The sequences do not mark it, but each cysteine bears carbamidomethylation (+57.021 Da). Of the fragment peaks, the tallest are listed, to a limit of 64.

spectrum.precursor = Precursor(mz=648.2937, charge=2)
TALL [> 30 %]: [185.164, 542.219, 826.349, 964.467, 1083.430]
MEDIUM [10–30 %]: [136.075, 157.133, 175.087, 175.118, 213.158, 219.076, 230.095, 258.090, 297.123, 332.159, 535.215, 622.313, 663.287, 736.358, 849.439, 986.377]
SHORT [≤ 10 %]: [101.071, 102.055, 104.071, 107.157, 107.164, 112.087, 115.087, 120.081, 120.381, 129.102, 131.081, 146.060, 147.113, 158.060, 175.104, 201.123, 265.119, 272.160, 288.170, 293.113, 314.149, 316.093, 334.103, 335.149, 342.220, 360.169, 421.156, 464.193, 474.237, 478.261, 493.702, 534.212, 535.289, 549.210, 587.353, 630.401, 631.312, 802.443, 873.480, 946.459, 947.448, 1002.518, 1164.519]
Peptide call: VIPCYQAECR - 90%
Molecular formula: C54H86N16O17S2 | Monoisotopic mass: 1294.5798 Da | Intensity explained: 50% | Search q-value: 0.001 | Measured neutral mass: 1294.573 Da | Residues whose order the peaks leave open: V1-I2, Q6-A7
Assigned peaks: y(1) at 175.118, y(2) at 335.149, y(3) at 464.193, y(5) at 663.287, y(6) at 826.349, y(7) at 986.377, y(8) at 1083.430, y(8)++ at 542.219, b(2) at 213.158, a(2) at 185.164, internal-PC-CO at 230.095, internal-PC at 258.090, internal-PCY at 421.156, internal-PCYQ at 549.210, imm. Q at 101.071, imm. E at 102.055, imm. R-NH3 at 112.087, imm. Y at 136.075

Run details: The sample material stems from Marchantia polymorpha. The sample: run type: fraction series; material: thallus with rhizoids; pooled conditions: Tak-1, Tak-2, Mpfer-1, Mpmri-1; extract: strong cation exchange fractionation; fraction: SCX fraction 6. The peptides come from proteins digested with trypsin. Instrument and fragmentation method: Q Exactive Plus, HCD.